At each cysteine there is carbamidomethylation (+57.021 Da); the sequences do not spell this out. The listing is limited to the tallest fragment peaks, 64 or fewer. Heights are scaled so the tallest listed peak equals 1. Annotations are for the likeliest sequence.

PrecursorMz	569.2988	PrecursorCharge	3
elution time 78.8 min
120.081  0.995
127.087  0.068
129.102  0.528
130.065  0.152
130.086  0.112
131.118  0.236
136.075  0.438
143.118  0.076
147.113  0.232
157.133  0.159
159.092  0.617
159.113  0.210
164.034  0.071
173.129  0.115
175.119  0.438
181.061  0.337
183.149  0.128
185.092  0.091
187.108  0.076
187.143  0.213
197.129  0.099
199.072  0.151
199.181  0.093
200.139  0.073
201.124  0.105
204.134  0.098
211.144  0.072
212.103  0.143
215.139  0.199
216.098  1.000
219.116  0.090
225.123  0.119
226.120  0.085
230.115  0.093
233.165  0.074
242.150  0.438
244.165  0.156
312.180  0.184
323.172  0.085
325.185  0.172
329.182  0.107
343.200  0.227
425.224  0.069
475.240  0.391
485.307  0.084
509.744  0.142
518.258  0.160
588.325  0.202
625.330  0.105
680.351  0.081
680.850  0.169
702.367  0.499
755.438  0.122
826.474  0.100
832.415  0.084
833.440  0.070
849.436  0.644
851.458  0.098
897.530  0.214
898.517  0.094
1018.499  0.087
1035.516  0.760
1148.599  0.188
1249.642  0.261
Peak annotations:
120.081: imm. F
136.075: imm. Y
159.092: imm. W
175.119: y1
187.143: int TI-CO
197.129: int TI-H2O
199.072: b2-NH3
212.103: int QT-H2O
215.139: int TI
216.098: b2
230.115: int QT
242.150: int QL
312.180: y2
325.185: int LQT-H2O
329.182: b3
343.200: int LQT
425.224: y6^2+
475.240: y3
509.744: y7-NH3^2+
518.258: y7^2+
588.325: y4
625.330: y9^2+
680.351: y10-H2O^2+
702.367: y5
832.415: y6-NH3
849.436: y6
1035.516: y7
1148.599: y8
1249.642: y9
Peptide matches:
* SQLQTIWFNLYHR | confident
Modified residues: none | Monoisotopic mass: 1704.8736 Da | Share of listed intensity explained: 66% | From protein: Uridylate-specific endoribonuclease (endouc, A0A8C4IG25) | Position in protein: 218-230 | Residues the ladder does not order: S1-Q2

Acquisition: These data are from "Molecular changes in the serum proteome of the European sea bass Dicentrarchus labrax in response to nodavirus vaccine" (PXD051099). Source organism: Dicentrarchus labrax. Enzymatic digestion was performed using trypsin. Instrument for these spectra: Orbitrap Exploris 480.